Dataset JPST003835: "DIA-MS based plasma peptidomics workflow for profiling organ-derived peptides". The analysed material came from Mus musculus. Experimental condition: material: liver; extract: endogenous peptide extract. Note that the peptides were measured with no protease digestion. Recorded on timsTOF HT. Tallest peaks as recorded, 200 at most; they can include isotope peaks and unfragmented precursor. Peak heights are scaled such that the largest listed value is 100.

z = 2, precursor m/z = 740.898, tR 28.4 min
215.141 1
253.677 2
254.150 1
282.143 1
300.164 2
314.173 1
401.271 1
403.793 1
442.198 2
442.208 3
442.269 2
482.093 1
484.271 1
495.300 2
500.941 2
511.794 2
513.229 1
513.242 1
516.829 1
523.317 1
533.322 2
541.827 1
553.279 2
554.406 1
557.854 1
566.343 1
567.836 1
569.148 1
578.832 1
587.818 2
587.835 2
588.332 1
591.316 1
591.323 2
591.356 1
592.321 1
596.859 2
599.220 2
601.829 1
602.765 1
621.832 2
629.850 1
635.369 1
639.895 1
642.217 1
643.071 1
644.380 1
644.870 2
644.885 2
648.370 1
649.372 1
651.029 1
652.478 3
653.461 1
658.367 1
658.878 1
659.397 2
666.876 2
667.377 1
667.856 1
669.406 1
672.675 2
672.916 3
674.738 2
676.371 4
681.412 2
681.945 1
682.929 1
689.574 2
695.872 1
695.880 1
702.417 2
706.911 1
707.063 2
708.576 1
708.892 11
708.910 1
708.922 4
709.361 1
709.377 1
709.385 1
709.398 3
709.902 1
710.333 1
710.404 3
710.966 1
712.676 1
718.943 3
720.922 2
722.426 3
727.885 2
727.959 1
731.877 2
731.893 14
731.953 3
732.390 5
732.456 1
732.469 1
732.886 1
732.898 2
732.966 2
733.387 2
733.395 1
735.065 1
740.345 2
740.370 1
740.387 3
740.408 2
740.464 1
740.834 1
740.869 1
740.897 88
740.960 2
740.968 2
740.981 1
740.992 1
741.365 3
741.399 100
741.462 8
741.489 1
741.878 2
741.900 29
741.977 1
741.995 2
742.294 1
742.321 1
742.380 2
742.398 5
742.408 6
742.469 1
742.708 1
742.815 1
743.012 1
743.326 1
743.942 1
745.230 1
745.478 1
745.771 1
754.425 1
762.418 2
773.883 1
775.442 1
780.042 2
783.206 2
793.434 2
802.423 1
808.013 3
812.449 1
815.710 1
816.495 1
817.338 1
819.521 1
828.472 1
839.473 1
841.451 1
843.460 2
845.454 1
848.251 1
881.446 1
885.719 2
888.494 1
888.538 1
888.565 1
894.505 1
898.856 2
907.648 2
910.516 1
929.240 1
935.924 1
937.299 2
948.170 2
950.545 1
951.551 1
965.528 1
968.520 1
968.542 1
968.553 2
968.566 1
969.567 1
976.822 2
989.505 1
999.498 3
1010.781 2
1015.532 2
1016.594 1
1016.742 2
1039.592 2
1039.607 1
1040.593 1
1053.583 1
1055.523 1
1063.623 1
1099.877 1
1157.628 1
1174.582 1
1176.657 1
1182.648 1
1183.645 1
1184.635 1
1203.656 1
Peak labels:
| m/z | ion |
|---|---|
| 740.897 | prec²⁺ |
| 731.893 | prec-H2O²⁺ |
| 708.892 | prec-CH4SO²⁺ |
| 732.390 | prec-H2O²⁺ iso1 |
| 676.371 | y12²⁺ |
| 442.198 | y3 |
| 1039.592 | b10 |
| 968.553 | b9 |
| 591.323 | y10²⁺ |
| 511.794 | b10-NH3²⁺ |
| 513.242 | y4 |
| 754.425 | y6 |
| 1184.635 | b11-H2O |
| 601.829 | b11²⁺ |
| 667.856 | y12-NH3²⁺ |
| 658.367 | b12²⁺ |
| 649.372 | b12-H2O²⁺ |
| 644.380 | y12-CH4SO²⁺ |
| 732.886 | prec-H2O²⁺ iso2 |
| 215.141 | y2-CH4SO |
| 709.361 | b7-H2O |
| 282.143 | b3-H2O |
| 1040.593 | b10 iso1 |
| 951.551 | b9-H2O iso1 |
| 950.545 | b9-H2O |
| 910.516 | y7 |
Call: EGLEAARLKAYLM(ox)
Reliability: 99%
Alternatives: n/a
PTMs: oxidation on M13
Elemental formula: C65H109N17O20S
Bond coverage: 8 of 12
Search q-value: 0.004
Source protein: Betaine--homocysteine S-methyltransferase 1 (Bhmt, O35490)
Position in protein: 233-245
Observed mass: 1479.781 Da
Stretches of unproven order: G2-L3, E4-A6, L8-K9